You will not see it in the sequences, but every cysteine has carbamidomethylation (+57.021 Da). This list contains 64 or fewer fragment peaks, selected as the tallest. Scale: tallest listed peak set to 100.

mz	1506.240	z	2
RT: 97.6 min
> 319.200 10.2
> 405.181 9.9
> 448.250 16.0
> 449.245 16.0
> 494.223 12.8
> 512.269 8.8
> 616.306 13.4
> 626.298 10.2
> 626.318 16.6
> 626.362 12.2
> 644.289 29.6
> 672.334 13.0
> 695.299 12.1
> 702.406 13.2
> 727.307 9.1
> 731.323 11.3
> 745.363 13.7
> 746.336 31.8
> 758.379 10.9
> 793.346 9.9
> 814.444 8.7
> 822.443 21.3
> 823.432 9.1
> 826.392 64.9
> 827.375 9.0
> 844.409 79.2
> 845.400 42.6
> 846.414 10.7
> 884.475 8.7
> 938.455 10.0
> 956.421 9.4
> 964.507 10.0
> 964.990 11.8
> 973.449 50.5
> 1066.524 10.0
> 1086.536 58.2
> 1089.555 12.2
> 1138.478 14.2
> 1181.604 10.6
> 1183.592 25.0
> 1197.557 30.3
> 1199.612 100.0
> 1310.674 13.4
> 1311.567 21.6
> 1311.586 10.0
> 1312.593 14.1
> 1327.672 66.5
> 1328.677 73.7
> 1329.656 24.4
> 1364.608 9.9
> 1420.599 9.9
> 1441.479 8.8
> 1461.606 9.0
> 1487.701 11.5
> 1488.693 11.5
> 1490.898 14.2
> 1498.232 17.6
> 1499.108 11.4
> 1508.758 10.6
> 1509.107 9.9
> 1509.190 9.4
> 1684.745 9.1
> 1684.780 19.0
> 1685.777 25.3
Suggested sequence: DTINAETVELLQPYLNMEDFNLETAK (0.90)
Modified residues: none
Elemental formula: C132H207N31O47S
Calculated mass: 3010.4481 Da
Matched intensity: 53%
Backbone bonds with an ion: 11 of 25
Neutral mass: 3010.465 Da
Stretches of unproven order: D1-E6, T7-V8, P13-L15, E18-D19, F20-E23, T24-K26
Annotation:
319.200: y3
644.289: b6
822.443: y7
826.392: b8-H2O
827.375: b8-NH3
844.409: b8
956.421: b9-NH3
973.449: b9
1066.524: y9
1086.536: b10
1181.604: b11-H2O
1197.557: y10
1199.612: b11
1311.586: y11
1312.593: y11 isotope
1327.672: b12
1328.677: b12 isotope
1684.780: y14
1685.777: y14 isotope

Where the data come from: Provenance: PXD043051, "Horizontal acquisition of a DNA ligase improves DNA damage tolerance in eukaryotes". Sampled organism(s): Adineta vaga. Sample details: material: whole animal soluble protein extract. Protease for the digest: trypsin. Measurements were performed with timsTOF Pro as the instrument.